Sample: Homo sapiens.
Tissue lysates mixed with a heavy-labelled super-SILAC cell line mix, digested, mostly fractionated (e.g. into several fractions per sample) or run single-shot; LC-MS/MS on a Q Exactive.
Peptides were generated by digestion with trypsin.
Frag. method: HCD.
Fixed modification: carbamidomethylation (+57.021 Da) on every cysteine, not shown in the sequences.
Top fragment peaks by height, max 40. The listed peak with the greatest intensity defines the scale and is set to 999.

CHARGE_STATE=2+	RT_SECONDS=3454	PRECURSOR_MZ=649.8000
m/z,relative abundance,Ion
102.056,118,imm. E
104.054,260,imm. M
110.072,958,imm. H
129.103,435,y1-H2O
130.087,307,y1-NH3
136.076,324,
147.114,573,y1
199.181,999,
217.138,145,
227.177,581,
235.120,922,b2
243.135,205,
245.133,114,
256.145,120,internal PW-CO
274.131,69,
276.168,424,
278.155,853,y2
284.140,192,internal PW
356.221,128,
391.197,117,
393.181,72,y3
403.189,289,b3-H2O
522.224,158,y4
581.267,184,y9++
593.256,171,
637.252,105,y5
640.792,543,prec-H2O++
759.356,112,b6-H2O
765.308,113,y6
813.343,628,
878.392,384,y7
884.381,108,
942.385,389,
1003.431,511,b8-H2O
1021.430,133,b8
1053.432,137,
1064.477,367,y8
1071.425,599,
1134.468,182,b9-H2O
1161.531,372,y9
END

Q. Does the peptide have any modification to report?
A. The answer is no.

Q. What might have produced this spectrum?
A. {"HPWLQDEDMK": 0.99}

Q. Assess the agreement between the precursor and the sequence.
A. m/z (calc) = 649.7953; error = +7.2 ppm.

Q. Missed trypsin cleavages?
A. No.